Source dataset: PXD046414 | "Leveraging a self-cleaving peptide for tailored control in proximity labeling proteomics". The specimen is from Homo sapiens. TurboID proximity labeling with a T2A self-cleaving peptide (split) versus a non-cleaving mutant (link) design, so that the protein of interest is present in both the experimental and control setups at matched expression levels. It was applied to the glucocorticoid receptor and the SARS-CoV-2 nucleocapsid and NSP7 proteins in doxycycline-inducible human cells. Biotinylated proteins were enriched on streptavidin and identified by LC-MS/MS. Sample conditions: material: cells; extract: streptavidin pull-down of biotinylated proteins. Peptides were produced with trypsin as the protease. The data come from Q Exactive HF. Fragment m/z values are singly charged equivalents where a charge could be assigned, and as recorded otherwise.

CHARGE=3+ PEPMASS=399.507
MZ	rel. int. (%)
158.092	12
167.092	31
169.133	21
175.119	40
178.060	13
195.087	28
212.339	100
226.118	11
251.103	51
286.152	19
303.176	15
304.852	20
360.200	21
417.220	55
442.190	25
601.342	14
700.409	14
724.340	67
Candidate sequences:
#1 DYGHGSYGGQR - confident
Modifications: none; Molecular formula: C50H69N17O18; Theoretical neutral mass: 1195.5006 Da; Explained intensity: 61%; Backbone bonds with an ion: 5 of 10; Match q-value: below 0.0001; Residues whose order the peaks leave open: D1-H4, G5-Y7
Identified fragments:
| m/z | ion |
|---|---|
| 724.340 | y7 |
| 417.220 | y4 |
| 251.103 | a2 |
| 175.119 | y1 |
| 167.092 | internal GH-CO |
| 195.087 | internal GH |
| 360.200 | y3 |
| 286.152 | y2-NH3 |
| 303.176 | y2 |
| 158.092 | y1-NH3 |